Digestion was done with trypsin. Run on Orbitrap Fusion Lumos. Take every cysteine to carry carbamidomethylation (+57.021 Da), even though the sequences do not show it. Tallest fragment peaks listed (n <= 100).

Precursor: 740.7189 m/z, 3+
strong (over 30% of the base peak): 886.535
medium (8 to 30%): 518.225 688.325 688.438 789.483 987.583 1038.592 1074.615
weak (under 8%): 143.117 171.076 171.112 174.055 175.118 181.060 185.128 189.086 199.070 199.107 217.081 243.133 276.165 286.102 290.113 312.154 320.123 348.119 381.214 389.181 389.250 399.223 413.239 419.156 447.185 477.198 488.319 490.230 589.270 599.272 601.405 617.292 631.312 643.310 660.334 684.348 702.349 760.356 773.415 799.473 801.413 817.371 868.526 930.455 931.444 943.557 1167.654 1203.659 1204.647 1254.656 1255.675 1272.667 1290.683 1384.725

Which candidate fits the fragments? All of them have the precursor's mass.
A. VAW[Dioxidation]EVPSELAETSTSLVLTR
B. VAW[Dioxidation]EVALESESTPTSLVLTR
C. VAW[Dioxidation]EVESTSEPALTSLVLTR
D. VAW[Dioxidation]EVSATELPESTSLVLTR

Candidate B.

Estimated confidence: strong
Ion assignments: y8 = 886.535, y10 = 1074.615, y9 = 987.583, y6 = 688.438, b4 = 518.225, b6 = 688.325, y7 = 789.483, b7 = 801.413, y4 = 488.319, y3 = 389.250, b2 = 171.112, y12 = 1290.683, y8-H2O = 868.526, b8 = 930.455, internal ES-H2O = 199.070, y5 = 601.405, b3 = 389.181, b5 = 617.292, internal W[Dioxidation]E = 348.119, internal ES = 217.081, internal W[Dioxidation]EV = 447.185, internal AW[Dioxidation]E = 419.156, y1 = 175.118, y2 = 276.165, y11 = 1203.659, a6 = 660.334, a4 = 490.230, internal AL = 185.128, internal TP = 199.107, internal PTSL = 399.223, a2 = 143.117, a7 = 773.415, internal ST-H2O = 171.076, internal ST = 189.086, internal AW[Dioxidation] = 290.113, internal EVAL = 413.239, internal LE = 243.133, internal W[Dioxidation]E-CO = 320.123, y12-H2O = 1272.667